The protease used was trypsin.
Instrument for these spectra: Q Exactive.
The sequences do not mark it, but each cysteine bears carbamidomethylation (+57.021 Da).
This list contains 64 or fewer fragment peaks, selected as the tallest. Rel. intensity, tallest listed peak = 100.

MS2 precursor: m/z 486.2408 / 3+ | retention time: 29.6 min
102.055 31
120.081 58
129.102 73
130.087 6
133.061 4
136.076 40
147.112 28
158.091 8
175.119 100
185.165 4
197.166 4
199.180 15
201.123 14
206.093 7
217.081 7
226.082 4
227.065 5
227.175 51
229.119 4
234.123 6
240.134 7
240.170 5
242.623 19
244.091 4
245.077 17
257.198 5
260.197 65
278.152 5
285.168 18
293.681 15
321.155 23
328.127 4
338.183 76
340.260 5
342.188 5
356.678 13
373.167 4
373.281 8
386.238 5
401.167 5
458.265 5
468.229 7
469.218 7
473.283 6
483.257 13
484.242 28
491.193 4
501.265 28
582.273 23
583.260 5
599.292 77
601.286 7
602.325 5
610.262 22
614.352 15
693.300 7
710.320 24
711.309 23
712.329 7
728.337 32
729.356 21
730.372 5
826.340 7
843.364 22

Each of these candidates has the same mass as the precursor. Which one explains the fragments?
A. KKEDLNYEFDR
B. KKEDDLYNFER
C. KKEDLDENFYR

Result: C, KKEDLDENFYR. Count of matched b and y ions: 7 for A, 6 for B and 10 for C.

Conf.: 0.99
Peak identities: y1 +R 175.119; y2 +Y 338.183; y4 +NF 599.292; y5 +E 728.337; y6 +D 843.364; b2 +KK 257.198; b2 2+ 129.102; b3 +E 386.238; b4 +D 501.265; b5 +L 614.352; y1-NH3 158.091; y2-NH3 321.155; y3-NH3 468.229; y4-NH3 582.273; y5-H2O 710.320; y5-NH3 711.309; y6-NH3 826.340; b2-NH3 240.170; b4-H2O 483.257; b4-NH3 484.242; b4-NH3 2+ 242.623; b6-NH3 2+ 356.678; int DL-CO 201.123; int ED-CO 217.081; int EN-H2O 226.082; int ED-H2O 227.065; int DL 229.119; int EN 244.091; int ED 245.077; immonium E 102.055; immonium F 120.081; immonium Y 136.076